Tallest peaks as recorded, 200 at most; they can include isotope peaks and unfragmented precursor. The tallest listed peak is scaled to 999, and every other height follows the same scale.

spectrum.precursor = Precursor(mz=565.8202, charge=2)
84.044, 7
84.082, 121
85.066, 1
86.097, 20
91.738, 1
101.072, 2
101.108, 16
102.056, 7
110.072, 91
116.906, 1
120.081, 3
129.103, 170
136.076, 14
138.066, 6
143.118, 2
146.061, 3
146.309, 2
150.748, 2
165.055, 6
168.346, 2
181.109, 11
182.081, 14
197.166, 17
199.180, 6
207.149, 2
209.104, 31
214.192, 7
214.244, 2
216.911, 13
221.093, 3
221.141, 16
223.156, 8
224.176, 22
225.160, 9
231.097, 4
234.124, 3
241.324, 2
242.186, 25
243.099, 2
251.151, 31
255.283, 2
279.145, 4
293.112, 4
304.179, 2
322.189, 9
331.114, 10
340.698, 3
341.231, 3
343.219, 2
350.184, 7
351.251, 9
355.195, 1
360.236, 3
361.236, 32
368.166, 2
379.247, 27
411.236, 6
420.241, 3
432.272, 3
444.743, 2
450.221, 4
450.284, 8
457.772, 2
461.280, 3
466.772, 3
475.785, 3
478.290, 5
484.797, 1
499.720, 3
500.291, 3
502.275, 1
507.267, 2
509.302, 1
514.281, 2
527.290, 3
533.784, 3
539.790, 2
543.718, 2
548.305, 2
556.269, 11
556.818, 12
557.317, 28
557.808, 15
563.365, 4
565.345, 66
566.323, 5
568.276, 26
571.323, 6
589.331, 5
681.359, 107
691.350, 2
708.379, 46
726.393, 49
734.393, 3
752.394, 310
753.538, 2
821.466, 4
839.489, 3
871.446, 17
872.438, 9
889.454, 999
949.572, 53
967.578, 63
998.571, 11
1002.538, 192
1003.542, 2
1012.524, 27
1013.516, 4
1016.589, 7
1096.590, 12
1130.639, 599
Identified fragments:
182.081  y1 +Y
568.276  y4 +RTE
681.359  y5 +L
752.394  y6 +A
889.454  y7 +H
1002.538  y8 +L
242.186  b2 +KL
379.247  b3 +H
450.284  b4 +A
563.365  b5 +L
360.236  b6 2+ +R
293.112  y2-H2O
871.446  y7-H2O
224.176  b2-H2O
225.160  b2-NH3
361.236  b3-H2O
432.272  b4-H2O
466.772  b8-NH3 2+
101.108  a1
214.192  a2
351.251  a3
556.818  prec-H2O 2+
1130.639  prec
181.109  int. HA-CO
209.104  int. HA
223.156  int. LH-CO
231.097  int. TE
251.151  int. LH
322.189  int. LHA
341.231  int. ALR
478.290  int. HALR
84.044  imm(E-H2O)
84.082  imm(K-NH3)
86.097  imm(L/I)
102.056  imm(E)
110.072  imm(H)
136.076  imm(Y)
1003.542  y8 13C
Best match: KLHALRTEY
ID confidence: 99%
Close rivals: none close
Mass error: +1.3 ppm
Explained intensity: 78%
Source protein: HAUS augmin-like complex subunit 7 (HAUS7, Q99871)
Species: Homo sapiens
Order not shown by the fragments: T7-E8

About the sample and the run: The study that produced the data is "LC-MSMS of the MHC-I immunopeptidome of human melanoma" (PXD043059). The sample was obtained from Homo sapiens. Experimental condition: extract: MHC class I immunoprecipitated peptides. No protease digestion was performed before the peptides were measured. Acquisition was done on orbitrap.